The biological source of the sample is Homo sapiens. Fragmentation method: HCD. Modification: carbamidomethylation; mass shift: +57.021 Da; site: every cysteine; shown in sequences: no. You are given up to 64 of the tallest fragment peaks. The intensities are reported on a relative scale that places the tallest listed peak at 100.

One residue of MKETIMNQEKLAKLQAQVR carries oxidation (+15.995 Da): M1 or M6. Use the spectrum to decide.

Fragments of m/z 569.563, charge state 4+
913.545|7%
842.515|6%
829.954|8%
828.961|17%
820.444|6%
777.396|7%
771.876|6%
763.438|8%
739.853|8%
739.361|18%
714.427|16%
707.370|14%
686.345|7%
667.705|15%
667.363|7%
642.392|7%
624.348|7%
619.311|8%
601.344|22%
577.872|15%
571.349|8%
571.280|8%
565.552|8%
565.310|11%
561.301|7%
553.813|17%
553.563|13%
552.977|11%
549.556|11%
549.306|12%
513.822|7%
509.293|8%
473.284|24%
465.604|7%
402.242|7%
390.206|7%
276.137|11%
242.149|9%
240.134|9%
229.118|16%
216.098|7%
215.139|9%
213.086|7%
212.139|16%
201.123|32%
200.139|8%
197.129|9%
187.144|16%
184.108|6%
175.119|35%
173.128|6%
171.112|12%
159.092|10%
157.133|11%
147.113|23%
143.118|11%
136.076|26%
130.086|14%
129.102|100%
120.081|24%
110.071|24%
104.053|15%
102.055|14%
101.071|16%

The ions b2 at 276.137, y14+++ at 552.977 and y14++ at 828.961 fit M1 and not M6. The residue carrying it is M1: M[+15.9949]KETIMNQEKLAKLQAQVR.

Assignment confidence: 0.99
Fragment assignments:
y1	175.119
y3	402.242
y4	473.284
y5	601.344
y6	714.427
y7	842.515
y8	913.545
y9++	513.822
y10++	577.872
y11++	642.392
y13++	763.438
y13+++	509.293
y14++	828.961
y14+++	552.977
y16+++	624.348
y17+++	667.363
b2	276.137
b5	619.311
y14-NH3++	820.444
b2-CH4SO	212.139
precursor-CH4SO++++	553.563
precursor-NH3++++	565.310
Q immonium	101.071
E immonium	102.055
M immonium	104.053
precursor-CH4SO++++ M+1	553.813